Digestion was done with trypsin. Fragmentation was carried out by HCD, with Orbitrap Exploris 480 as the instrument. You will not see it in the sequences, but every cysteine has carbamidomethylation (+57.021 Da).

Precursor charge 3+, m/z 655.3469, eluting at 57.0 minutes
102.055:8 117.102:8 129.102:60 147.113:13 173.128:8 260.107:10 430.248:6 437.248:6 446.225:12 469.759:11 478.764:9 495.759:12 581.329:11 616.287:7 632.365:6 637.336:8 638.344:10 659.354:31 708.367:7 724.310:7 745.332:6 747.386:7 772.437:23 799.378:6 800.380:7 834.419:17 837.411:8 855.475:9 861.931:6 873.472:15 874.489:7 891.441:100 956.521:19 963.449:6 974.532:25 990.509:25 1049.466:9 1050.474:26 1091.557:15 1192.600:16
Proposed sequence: KIGCTVITTVGSDDKIEK
Confidence: very high
Modifications: only the fixed ones
Molecular formula: C83H146N22O30S
Intensity explained: 70%
Bond coverage: 10 of 17
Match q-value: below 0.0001
Identified fragments:
| m/z | ion |
|---|---|
| 102.06 | imm(E) |
| 129.10 | y1-18 |
| 147.11 | y1 |
| 437.25 | b8(2+) |
| 446.23 | y8(2+) |
| 478.76 | b9-18(2+) |
| 495.76 | y9(2+) |
| 632.37 | y5 |
| 659.35 | b6 |
| 747.39 | y6 |
| 772.44 | b7 |
| 834.42 | y7 |
| 855.48 | b8-18 |
| 861.93 | y16(2+) |
| 891.44 | y8 |
| 956.52 | b9-18 |
| 974.53 | b9 |
| 990.51 | y9 |
| 1091.56 | y10 |
| 1192.60 | y11 |